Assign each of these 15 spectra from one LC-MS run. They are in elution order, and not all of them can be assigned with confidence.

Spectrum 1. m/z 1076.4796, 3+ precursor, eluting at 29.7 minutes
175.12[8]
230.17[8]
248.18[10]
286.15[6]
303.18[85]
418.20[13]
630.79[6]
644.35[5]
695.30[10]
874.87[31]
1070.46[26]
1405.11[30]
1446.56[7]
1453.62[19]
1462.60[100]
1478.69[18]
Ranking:
* (tmt)-REEGEEGISFDTEEERQQWEDDQR as its M+1 isotope	highly likely
Intensity explained: 69%
Protein's organism: Homo sapiens
Measured neutral mass: 3226.417 Da (M+1 peak)
Order not shown by the fragments: R1-E3, G4-D11, T12-E14, R16-D21
Marked peaks:
175.12 → y1
303.18 → y2
418.20 → y3
630.79 → y9++
695.30 → y10++
874.87 → y13++
644.35 → b3
1478.69 → b11
1405.11 → b21++
286.15 → y2-NH3
1453.62 → b22-H2O++
1070.46 → parent-NH3+++
230.17 → tag ion

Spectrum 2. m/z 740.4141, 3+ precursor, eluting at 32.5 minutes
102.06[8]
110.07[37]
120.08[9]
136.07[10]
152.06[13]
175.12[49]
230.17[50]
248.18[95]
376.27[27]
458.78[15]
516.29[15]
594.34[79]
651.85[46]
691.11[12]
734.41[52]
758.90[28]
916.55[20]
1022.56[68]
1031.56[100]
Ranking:
* (tmt)-K(tmt)DVDDATLSRLELER as its M+1 isotope	highly likely
Intensity explained: 72%
Protein's organism: Homo sapiens
Measured neutral mass: 2218.220 Da (M+1 peak)
Order not shown by the fragments: K1-D2, V3-D4, A6-E14
Marked peaks:
175.12 → y1
594.34 → y10++
651.85 → y11++
758.90 → y13++
916.55 → b4
458.78 → b4++
1031.56 → b5
516.29 → b5++
1022.56 → b14++
734.41 → parent-NH3+++
102.06 → Imm-E
230.17 → tag ion

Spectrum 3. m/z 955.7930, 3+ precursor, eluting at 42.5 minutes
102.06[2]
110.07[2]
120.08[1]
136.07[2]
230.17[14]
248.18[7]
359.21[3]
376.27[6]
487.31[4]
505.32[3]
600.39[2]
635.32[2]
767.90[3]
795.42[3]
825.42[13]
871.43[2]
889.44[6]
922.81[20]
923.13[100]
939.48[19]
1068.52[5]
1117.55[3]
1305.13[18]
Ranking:
* (tmt)-EFEENGLEK(tmt)DLDEEGS(ph)EK(tmt) as its M+1 isotope	almost certain
Intensity explained: 36%
Protein's organism: Homo sapiens
Measured neutral mass: 2864.357 Da (M+1 peak)
Order not shown by the fragments: F2-E3, E4-D10, L11-D12, G15-S16
Marked peaks:
376.27 → y1
505.32 → y2
359.21 → b1
635.32 → b3
825.42 → b10++
939.48 → b12++
1068.52 → b14++
487.31 → y2-H2O
889.44 → y6-H3PO4
1117.55 → y8-H3PO4
795.42 → y10-H3PO4++
600.39 → internal LEK(tmt)
102.06 → Imm-E
120.08 → Imm-F
230.17 → tag ion

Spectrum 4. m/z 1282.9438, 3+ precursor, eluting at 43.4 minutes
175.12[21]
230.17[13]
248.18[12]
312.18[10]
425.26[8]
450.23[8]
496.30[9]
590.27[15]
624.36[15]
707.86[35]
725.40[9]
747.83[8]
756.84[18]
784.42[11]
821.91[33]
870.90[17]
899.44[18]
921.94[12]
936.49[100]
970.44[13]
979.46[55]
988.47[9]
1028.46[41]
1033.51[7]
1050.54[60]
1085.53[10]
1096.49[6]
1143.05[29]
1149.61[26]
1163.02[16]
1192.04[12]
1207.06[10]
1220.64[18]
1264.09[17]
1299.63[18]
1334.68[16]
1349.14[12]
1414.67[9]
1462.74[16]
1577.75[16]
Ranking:
* (tmt)-QRSNS(ph)DVTISDIDAEDVLDQNAVNPNTGAALHR as its M+2 isotope	more likely than not
* (tmt)-QRS(ph)NSDVTISDIDAEDVLDQNAVNPNTGAALHR as its M+2 isotope	less likely
Protein's organism: Homo sapiens
Measured neutral mass: 3845.810 Da (M+2 peak)
Marked peaks for the leading candidate:
175.12 → y1
312.18 → y2
425.26 → y3
496.30 → y4
624.36 → y6
725.40 → y7
936.49 → y9
1050.54 → y10
1149.61 → y11
1220.64 → y12
1334.68 → y13
1462.74 → y14
1577.75 → y15
1096.49 → b7
756.84 → b11++
870.90 → b13++
1028.46 → b16++
1192.04 → b19++
1033.51 → y10-NH3
784.42 → b5-H3PO4
899.44 → b6-H3PO4
450.23 → b6-H3PO4++
590.27 → b8-H2O++
707.86 → b11-H3PO4++
747.83 → b11-H2O++
821.91 → b13-H3PO4++
921.94 → b15-H3PO4++
979.46 → b16-H3PO4++
1085.53 → b18-H3PO4++
1143.05 → b19-H3PO4++
1207.06 → b20-H3PO4++
1264.09 → b21-H3PO4++
1299.63 → b22-H3PO4++
1349.14 → b23-H3PO4++
230.17 → tag ion

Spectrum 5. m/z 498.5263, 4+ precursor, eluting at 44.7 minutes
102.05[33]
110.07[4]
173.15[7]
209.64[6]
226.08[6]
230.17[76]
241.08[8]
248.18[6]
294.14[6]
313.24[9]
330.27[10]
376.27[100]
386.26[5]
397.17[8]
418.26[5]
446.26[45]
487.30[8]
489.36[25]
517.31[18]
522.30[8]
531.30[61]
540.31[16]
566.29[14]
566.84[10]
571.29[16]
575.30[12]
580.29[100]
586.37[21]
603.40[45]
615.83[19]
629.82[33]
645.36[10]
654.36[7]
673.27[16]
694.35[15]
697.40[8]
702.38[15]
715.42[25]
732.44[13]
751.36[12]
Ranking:
* (tmt)-S(ph)FEEK(tmt)VENLK(tmt) as its M+1 isotope	almost certain
Intensity explained: 80%
Protein's organism: Homo sapiens
Measured neutral mass: 1990.076 Da (M+1 peak)
Order not shown by the fragments: F2-E3, E4-K5
Marked peaks:
376.27 → y1
489.36 → y2
603.40 → y3
732.44 → y4
397.17 → b1
673.27 → b3
580.29 → b5++
629.82 → b6++
694.35 → b7++
751.36 → b8++
586.37 → y3-NH3
715.42 → y4-NH3
446.26 → b2-H3PO4
575.30 → b3-H3PO4
531.30 → b5-H3PO4++
571.29 → b5-H2O++
645.36 → b7-H3PO4++
702.38 → b8-H3PO4++
487.30 → internal EK(tmt)
102.05 → Imm-E
230.17 → tag ion

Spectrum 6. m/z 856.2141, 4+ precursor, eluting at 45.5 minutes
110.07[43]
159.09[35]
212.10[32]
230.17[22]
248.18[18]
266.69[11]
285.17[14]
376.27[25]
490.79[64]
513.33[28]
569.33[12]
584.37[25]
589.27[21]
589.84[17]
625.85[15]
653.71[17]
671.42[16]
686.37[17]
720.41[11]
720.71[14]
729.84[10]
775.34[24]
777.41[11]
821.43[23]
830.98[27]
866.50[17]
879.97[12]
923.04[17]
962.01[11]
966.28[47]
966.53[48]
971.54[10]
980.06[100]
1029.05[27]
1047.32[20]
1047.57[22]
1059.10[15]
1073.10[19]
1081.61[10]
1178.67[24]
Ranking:
* (tmt)-K(tmt)GS(ph)K(tmt)VGDFGDAINWPTPGEIAHK(tmt) as its M+1 isotope	highly likely
Intensity explained: 57%
Protein's organism: Homo sapiens
Measured neutral mass: 3420.827 Da (M+1 peak)
Order not shown by the fragments: K1-D7, F8-D10, A11-N13, P17-I20
Marked peaks:
376.27 → y1
513.33 → y2
584.37 → y3
490.79 → y7++
1081.61 → y8
1178.67 → y9
589.84 → y9++
720.41 → b7++
879.97 → b10++
1029.05 → b13++
686.37 → b13+++
671.42 → b7-H3PO4++
830.98 → b10-H3PO4++
923.04 → b12-H3PO4++
980.06 → b13-H3PO4++
1073.10 → b14-H3PO4++
110.07 → Imm-H
159.09 → Imm-W
230.17 → tag ion

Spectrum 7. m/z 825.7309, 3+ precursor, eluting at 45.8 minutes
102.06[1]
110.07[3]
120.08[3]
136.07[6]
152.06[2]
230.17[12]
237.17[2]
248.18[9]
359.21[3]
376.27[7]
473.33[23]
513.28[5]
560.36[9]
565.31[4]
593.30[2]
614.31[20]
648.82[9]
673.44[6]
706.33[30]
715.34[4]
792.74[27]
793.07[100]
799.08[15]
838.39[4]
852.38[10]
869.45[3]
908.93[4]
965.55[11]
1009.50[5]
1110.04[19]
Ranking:
* (tmt)-ESFLYRSDS(ph)DYELSPK(tmt) as its M+1 isotope	highly likely
* (tmt)-ESFLYRS(ph)DSDYELSPK(tmt) as its M+1 isotope	less likely
Intensity explained: 83%
Protein's organism: Homo sapiens
Measured neutral mass: 2474.171 Da (M+1 peak)
Order not shown by the fragments: S2-F3, L4-Y5, S7-D8, S9-D10, Y11-E12
Marked peaks for the leading candidate:
376.27 → y1
473.33 → y2
237.17 → y2++
560.36 → y3
673.44 → y4
965.55 → y6
359.21 → b1
593.30 → b3
869.45 → b5
513.28 → b6++
614.31 → b8++
1009.50 → y15-H3PO4++
648.82 → b9-H3PO4++
706.33 → b10-H3PO4++
852.38 → b12-H3PO4++
908.93 → b13-H3PO4++
565.31 → a3
792.74 → parent-H3PO4+++
102.06 → Imm-E
120.08 → Imm-F
230.17 → tag ion
793.07 → parent-H3PO4+++ isotope

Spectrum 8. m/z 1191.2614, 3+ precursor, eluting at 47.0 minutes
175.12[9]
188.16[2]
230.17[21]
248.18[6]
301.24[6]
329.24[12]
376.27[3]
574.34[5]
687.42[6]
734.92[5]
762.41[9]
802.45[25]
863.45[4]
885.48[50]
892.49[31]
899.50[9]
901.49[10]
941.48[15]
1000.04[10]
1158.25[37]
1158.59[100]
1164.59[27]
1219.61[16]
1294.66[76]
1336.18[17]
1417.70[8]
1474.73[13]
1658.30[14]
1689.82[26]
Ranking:
* (tmt)-VSGTLDT(ph)PEK(tmt)TVDSQGPTPVC(cam)TPTFLER as its M+1 isotope	highly likely
Intensity explained: 65%
Protein's organism: Homo sapiens
Measured neutral mass: 3570.762 Da (M+1 peak)
Order not shown by the fragments: S2-T4, P8-D13, S14-Q15, P17-T18, P19-C21, P23-E27
Marked peaks:
175.12 → y1
762.41 → y6
863.45 → y7
1219.61 → y10
1417.70 → y12
1474.73 → y13
1689.82 → y15
1294.66 → y21++
329.24 → b1
574.34 → b4
687.42 → b5
802.45 → b6
941.48 → b13++
1336.18 → y22-H3PO4++
885.48 → b7-H3PO4
734.92 → b10-H3PO4++
892.49 → b13-H3PO4++
1000.04 → b15-H3PO4++
301.24 → a1
899.50 → internal PEK(tmt)TVD
230.17 → tag ion

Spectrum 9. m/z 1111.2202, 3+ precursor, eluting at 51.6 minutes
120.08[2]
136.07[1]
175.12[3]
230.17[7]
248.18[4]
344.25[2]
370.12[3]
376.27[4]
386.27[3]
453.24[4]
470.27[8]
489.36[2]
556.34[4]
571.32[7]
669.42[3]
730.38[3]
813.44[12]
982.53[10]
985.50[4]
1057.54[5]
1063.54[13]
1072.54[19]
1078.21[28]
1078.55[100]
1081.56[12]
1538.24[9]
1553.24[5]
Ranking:
* (tmt)-RTS(ph)LSAEDAEVTK(tmt)AFEEDIETPPTR as its M+1 isotope	about even
* (tmt)-RT(ph)SLSAEDAEVTK(tmt)AFEEDIETPPTR as its M+1 isotope	less likely
* (tmt)-RTSLS(ph)AEDAEVTK(tmt)AFEEDIETPPTR as its M+1 isotope	less likely
Protein's organism: Homo sapiens
Measured neutral mass: 3330.639 Da (M+1 peak)
Marked peaks for the leading candidate:
175.12 → y1
470.27 → y4
571.32 → y5
813.44 → y7
1081.56 → y17++
386.27 → b1
453.24 → y4-NH3
556.34 → b3-H3PO4
669.42 → b4-H3PO4
1078.21 → parent-H3PO4+++
120.08 → Imm-F
230.17 → tag ion
1078.55 → parent-H3PO4+++ isotope

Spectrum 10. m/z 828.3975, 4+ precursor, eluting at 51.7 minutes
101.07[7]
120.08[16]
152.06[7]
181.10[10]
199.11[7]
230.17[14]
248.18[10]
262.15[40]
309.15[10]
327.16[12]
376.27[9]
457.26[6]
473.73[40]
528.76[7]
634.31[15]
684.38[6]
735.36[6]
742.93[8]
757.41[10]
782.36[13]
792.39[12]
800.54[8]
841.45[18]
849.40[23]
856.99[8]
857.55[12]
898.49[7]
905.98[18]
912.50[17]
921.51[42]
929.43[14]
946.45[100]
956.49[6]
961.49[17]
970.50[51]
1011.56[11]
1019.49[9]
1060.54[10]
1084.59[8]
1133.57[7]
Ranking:
* (tmt)-AS(ph)SLNFLNK(tmt)S(ph)VEEPTQPGGTGLSDSR as its M+1 isotope	about even
* (tmt)-ASS(ph)LNFLNK(tmt)S(ph)VEEPTQPGGTGLSDSR as its M+1 isotope	about even
Protein's organism: Homo sapiens
Measured neutral mass: 3309.561 Da (M+1 peak)
Marked peaks for the leading candidate:
262.15 → y2
634.31 → y6
735.36 → y7
849.40 → y9
946.45 → y10
473.73 → y10++
782.36 → b5
929.43 → b6
757.41 → b9++
1019.49 → b13++
528.76 → y11-H2O++
457.26 → b3-H3PO4
684.38 → b5-H3PO4
841.45 → b11-H3PO4++
905.98 → b12-H3PO4++
970.50 → b13-H3PO4++
1133.57 → b16-H3PO4++
181.10 → internal PT-H2O
199.11 → internal PT
309.15 → internal PTQ-H2O
327.16 → internal PTQ
101.07 → Imm-Q
120.08 → Imm-F
230.17 → tag ion

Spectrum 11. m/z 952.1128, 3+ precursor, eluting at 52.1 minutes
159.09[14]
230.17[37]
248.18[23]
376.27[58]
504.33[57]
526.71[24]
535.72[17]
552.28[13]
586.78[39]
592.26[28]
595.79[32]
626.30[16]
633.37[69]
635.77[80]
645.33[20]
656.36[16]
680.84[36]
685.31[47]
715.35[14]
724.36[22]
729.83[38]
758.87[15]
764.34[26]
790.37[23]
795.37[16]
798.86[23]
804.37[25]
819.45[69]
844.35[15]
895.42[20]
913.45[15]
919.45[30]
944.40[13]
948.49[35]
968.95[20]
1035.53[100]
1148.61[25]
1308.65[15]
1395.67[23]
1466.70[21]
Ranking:
* (tmt)-RSNSC(cam)SS(ph)ISVASC(cam)ISEWEQK(tmt) as its M+1 isotope	less likely
* (tmt)-RSNSC(cam)S(ph)SISVASC(cam)ISEWEQK(tmt) as its M+1 isotope	less likely
* (tmt)-RSNS(ph)C(cam)SSISVASC(cam)ISEWEQK(tmt) as its M+1 isotope	less likely
* (tmt)-RS(ph)NSC(cam)SSISVASC(cam)ISEWEQK(tmt) as its M+1 isotope	less likely
Protein's organism: Homo sapiens
Measured neutral mass: 2853.317 Da (M+1 peak)
Marked peaks for the leading candidate:
376.27 → y1
504.33 → y2
633.37 → y3
819.45 → y4
948.49 → y5
1035.53 → y6
1148.61 → y7
1308.65 → y8
1395.67 → y9
1466.70 → y10
729.83 → b11++
656.36 → b4-H2O
535.72 → b7-H2O++
552.28 → b8-H3PO4++
592.26 → b8-H2O++
595.79 → b9-H3PO4++
635.77 → b9-H2O++
645.33 → b10-H3PO4++
685.31 → b10-H2O++
680.84 → b11-H3PO4++
724.36 → b12-H3PO4++
764.34 → b12-H2O++
804.37 → b13-H3PO4++
844.35 → b13-H2O++
968.95 → b16-H3PO4++
159.09 → Imm-W
230.17 → tag ion

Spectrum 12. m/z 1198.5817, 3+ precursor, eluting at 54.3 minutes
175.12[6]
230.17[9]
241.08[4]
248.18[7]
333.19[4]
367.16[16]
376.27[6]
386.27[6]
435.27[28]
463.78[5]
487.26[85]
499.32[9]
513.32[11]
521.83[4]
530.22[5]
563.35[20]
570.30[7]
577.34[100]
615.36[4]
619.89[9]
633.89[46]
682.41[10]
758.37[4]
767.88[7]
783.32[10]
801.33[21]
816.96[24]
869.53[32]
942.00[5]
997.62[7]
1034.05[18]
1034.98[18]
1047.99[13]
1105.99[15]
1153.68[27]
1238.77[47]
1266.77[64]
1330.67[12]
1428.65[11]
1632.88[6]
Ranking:
* (tmt)-RVVLGDGVQLPPGDYSTT(ph)PGGTLFSTT(ph)PGGTR as its M+1 isotope	more likely than not
* (tmt)-RVVLGDGVQLPPGDYS(ph)TTPGGTLFSTT(ph)PGGTR as its M+1 isotope	less likely
* (tmt)-RVVLGDGVQLPPGDYST(ph)TPGGTLFSTT(ph)PGGTR as its M+1 isotope	less likely
Measured neutral mass: 3592.723 Da (M+1 peak)
Marked peaks for the leading candidate:
175.12 → y1
333.19 → y3
487.26 → y5
1428.65 → y14
386.27 → b1
869.53 → b6
435.27 → b6++
463.78 → b7++
513.32 → b8++
1153.68 → b9
577.34 → b9++
1266.77 → b10
633.89 → b10++
682.41 → b11++
816.96 → b14++
942.00 → b16++
570.30 → y6-H3PO4
758.37 → y8-H3PO4
1330.67 → y14-H3PO4
1034.05 → b18-H3PO4++
1238.77 → a10
367.16 → internal PPGD
530.22 → internal PPGDY
230.17 → tag ion

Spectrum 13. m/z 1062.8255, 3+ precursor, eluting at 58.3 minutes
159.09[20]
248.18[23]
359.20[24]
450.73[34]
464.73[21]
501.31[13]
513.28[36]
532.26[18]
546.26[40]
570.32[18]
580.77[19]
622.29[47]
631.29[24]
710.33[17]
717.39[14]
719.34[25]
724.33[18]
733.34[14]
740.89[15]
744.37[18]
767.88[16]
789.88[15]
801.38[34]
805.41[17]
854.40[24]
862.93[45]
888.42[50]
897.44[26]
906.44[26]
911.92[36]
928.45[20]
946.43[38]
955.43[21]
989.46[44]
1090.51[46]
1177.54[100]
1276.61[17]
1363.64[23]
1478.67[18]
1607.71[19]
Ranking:
* (tmt)-RDS(ph)FIYSTWLEDSVSTTSGGSSPGPSR as its M+1 isotope	almost certain
Intensity explained: 76%
Protein's organism: Homo sapiens
Measured neutral mass: 3185.455 Da (M+1 peak)
Order not shown by the fragments: R1-I5, S7-W9, G19-S22, P23-R27
Marked peaks:
513.28 → y5
801.38 → y9
888.42 → y10
989.46 → y11
1090.51 → y12
1177.54 → y13
1276.61 → y14
1363.64 → y15
1478.67 → y16
1607.71 → y17
928.45 → b5
464.73 → b5++
546.26 → b6++
733.34 → b9++
789.88 → b10++
854.40 → b11++
911.92 → b12++
955.43 → b13++
570.32 → b3-H3PO4
717.39 → b4-H3PO4
580.77 → b7-H2O++
631.29 → b8-H2O++
724.33 → b9-H2O++
740.89 → b10-H3PO4++
805.41 → b11-H3PO4++
862.93 → b12-H3PO4++
906.44 → b13-H3PO4++
946.43 → b13-H2O++
159.09 → Imm-W

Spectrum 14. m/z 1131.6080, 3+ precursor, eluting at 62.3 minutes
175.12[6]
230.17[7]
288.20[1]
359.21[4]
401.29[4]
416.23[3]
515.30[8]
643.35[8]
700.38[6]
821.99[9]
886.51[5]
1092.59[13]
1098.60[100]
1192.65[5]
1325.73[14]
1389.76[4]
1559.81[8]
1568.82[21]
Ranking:
* (tmt)-EGVQGPLNVS(ph)LSEEGK(tmt)SQEQILEILR as its M+2 isotope	about even
* (tmt)-EGVQGPLNVSLS(ph)EEGK(tmt)SQEQILEILR as its M+2 isotope	less likely
Protein's organism: Homo sapiens
Measured neutral mass: 3391.802 Da (M+2 peak)
Marked peaks for the leading candidate:
175.12 → y1
288.20 → y2
401.29 → y3
821.99 → y12++
886.51 → y13++
359.21 → b1
416.23 → b2
515.30 → b3
700.38 → b5
1389.76 → y23-H3PO4++
1192.65 → b10-H3PO4
230.17 → tag ion

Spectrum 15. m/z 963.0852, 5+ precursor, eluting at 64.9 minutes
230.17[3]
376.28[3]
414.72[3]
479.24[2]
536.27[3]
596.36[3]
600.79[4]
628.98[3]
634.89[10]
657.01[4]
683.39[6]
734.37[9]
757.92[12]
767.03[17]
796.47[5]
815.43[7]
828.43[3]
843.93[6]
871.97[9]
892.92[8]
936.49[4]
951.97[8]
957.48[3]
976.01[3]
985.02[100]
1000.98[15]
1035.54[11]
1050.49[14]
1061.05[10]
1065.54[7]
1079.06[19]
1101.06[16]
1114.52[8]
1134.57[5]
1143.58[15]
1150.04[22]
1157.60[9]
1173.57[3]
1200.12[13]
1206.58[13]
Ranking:
* (tmt)-NVSTGS(ph)AENEEK(tmt)SEVQAIIESTPELDMDK(tmt)DLSGYK(tmt) as its M+1 isotope	about even
* (tmt)-NVS(ph)TGSAENEEK(tmt)SEVQAIIESTPELDMDK(tmt)DLSGYK(tmt) as its M+1 isotope	about even
* (tmt)-NVST(ph)GSAENEEK(tmt)SEVQAIIESTPELDMDK(tmt)DLSGYK(tmt) as its M+1 isotope	less likely
Protein's organism: Homo sapiens
Measured neutral mass: 4810.390 Da (M+1 peak)
Marked peaks for the leading candidate:
376.28 → y1
596.36 → y3
683.39 → y4
796.47 → y5
634.89 → y7++
757.92 → y9++
815.43 → y10++
871.97 → y11++
936.49 → y12++
985.02 → y13++
657.01 → y13+++
1035.54 → y14++
1079.06 → y15++
1143.58 → y16++
1200.12 → y17++
892.92 → b12++
1050.49 → b15++
1114.52 → b16++
1150.04 → b17++
1206.58 → b18++
976.01 → y13-H2O++
1134.57 → y16-H2O++
828.43 → b7-H3PO4
957.48 → b8-H3PO4
843.93 → b12-H3PO4++
951.97 → b14-H3PO4++
1065.54 → b16-H3PO4++
1101.06 → b17-H3PO4++
1157.60 → b18-H3PO4++
230.17 → tag ion

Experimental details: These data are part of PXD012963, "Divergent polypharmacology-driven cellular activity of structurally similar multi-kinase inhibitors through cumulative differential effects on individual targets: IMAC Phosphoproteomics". The sample originates from Homo sapiens. Enzymatic digestion was performed using trypsin. The instrument used was Q Exactive.